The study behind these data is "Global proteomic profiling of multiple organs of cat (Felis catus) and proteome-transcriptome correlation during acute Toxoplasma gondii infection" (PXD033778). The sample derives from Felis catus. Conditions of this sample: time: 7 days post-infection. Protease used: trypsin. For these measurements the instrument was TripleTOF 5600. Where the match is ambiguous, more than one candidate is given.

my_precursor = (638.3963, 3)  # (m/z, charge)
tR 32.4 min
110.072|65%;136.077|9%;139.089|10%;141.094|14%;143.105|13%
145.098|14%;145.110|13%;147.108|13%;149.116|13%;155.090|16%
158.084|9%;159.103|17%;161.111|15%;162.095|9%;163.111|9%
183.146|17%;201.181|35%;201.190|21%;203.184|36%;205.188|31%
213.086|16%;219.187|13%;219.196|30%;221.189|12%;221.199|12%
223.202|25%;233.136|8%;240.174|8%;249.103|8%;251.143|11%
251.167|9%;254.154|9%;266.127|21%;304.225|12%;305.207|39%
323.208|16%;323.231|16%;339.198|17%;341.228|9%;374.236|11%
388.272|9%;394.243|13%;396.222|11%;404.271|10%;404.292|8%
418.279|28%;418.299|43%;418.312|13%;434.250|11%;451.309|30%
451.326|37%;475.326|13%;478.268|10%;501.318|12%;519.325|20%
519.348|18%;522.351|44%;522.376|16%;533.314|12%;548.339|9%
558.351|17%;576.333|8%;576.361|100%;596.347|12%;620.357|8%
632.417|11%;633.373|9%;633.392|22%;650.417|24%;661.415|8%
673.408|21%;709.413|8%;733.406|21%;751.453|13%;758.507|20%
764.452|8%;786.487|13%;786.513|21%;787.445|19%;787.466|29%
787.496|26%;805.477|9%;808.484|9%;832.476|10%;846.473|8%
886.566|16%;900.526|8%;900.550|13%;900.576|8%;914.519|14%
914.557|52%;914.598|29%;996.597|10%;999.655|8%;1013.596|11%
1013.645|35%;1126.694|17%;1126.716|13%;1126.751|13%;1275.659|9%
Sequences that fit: {"[iTRAQ8plex]-LTGPIQVIHQAK[iTRAQ8plex]": "very high, 99%"}
Modified residues: an iTRAQ 8-plex tag on the N-terminus and an iTRAQ 8-plex tag on K12; Elemental formula: C73[13C]14H149N23[15N]2O22; Monoisotopic mass: 1912.1719 Da; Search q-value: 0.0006; Order not shown by the fragments: none
Peak identities: 110.072: imm(H), 394.243: y4²⁺, 396.222: int(GPIQ), 418.299: b1, 451.326: y1, 519.348: b2, 522.351: y2, 558.351: b3-H2O, 576.361: b3, 633.392: y3-NH3, 650.417: y3, 673.408: b4, 758.507: a5, 786.513: b5, 787.466: y4, 886.566: a6, 900.550: y5, 914.557: b6, 996.597: b7-NH3, 1013.645: b7, 1126.716: b8